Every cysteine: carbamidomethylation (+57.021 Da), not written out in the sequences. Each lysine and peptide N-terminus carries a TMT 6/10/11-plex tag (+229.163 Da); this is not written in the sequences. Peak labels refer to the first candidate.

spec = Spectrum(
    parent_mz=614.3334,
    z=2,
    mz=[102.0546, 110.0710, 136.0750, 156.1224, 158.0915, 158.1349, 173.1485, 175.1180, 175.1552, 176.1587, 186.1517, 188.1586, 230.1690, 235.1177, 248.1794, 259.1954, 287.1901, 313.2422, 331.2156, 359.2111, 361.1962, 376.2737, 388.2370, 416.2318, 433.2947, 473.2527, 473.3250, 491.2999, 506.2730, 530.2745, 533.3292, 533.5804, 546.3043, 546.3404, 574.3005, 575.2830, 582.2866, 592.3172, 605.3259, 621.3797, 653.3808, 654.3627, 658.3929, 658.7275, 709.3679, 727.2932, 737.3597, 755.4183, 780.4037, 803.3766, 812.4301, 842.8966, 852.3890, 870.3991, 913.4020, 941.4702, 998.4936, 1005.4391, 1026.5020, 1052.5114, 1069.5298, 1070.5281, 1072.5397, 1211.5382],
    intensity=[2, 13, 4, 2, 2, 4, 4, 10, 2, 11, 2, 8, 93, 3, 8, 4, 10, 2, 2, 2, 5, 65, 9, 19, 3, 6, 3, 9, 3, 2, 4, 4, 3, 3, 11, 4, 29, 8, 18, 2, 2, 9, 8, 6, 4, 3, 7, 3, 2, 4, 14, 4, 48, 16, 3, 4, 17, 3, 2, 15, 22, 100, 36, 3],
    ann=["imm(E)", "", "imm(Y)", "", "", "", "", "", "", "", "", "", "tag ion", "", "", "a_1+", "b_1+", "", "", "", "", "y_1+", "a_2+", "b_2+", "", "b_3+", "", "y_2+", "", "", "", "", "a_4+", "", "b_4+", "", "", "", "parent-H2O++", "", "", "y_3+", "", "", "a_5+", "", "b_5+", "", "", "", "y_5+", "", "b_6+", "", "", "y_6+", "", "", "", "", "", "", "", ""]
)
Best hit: GEGTYDK
How sure: secure
Competing matches: none
Calculated mass: 1226.6549 Da
Bond coverage: 6 of 6
From protein: Tubulin polymerization-promoting protein family member 3 (NEMVEDRAFT_v1g235494, A7SHU5)
Protein positions: 164-170

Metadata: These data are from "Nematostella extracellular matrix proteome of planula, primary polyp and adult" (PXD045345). The origin of the sample is Nematostella vectensis. Sample conditions: material: decellularized mesoglea (extracellular matrix). Cleavage enzyme: trypsin. The instrument in this experiment was Q Exactive.